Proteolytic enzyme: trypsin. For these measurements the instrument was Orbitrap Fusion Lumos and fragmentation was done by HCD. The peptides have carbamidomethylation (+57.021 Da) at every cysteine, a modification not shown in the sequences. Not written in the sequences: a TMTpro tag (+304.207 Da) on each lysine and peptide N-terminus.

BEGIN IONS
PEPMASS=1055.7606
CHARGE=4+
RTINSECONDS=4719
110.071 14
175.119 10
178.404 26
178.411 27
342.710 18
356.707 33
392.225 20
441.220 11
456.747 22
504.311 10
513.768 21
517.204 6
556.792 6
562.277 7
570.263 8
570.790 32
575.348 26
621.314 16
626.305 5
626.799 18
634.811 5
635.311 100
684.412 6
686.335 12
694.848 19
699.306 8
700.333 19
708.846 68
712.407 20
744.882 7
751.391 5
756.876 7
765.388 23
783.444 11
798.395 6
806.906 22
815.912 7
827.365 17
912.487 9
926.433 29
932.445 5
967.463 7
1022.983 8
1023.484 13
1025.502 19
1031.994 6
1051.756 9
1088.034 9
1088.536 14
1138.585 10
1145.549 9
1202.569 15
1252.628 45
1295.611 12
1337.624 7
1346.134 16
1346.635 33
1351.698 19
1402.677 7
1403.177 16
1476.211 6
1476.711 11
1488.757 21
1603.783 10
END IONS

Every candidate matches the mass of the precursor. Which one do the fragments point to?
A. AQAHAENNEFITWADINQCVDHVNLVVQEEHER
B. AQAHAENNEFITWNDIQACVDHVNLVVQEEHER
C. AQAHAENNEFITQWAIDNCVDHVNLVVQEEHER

Result: B, AQAHAENNEFITWNDIQACVDHVNLVVQEEHER. b and y ions that find a matching peak: 32 for A, 36 for B and 31 for C.

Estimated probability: 0.99
Annotation:
175.119: y1
441.220: y3
570.263: y4
699.306: y5
827.365: y6
926.433: y7
1025.502: y8
1138.585: y9
1252.628: y10
1351.698: y11
1488.757: y12
744.882: y12^2
1603.783: y13
967.463: y16^2
1088.034: y18^2
1145.549: y19^2
1202.569: y20^2
1295.611: y21^2
1346.134: y22^2
1402.677: y23^2
1476.211: y24^2
504.311: b2
575.348: b3
712.407: b4
356.707: b4^2
783.444: b5
392.225: b5^2
912.487: b6
456.747: b6^2
513.768: b7^2
570.790: b8^2
635.311: b9^2
708.846: b10^2
765.388: b11^2
815.912: b12^2
1023.484: b15^2
1022.983: y17-NH3^2
1337.624: y22-NH3^2
562.277: b8-NH3^2
626.305: b9-H2O^2
626.799: b9-NH3^2
700.333: b10-NH3^2
756.876: b11-NH3^2
806.906: b12-H2O^2
684.412: a4
517.204: internal-TWND
110.071: imm H
1088.536: y18^2 iso1
1346.635: y22^2 iso1
1403.177: y23^2 iso1
1476.711: y24^2 iso1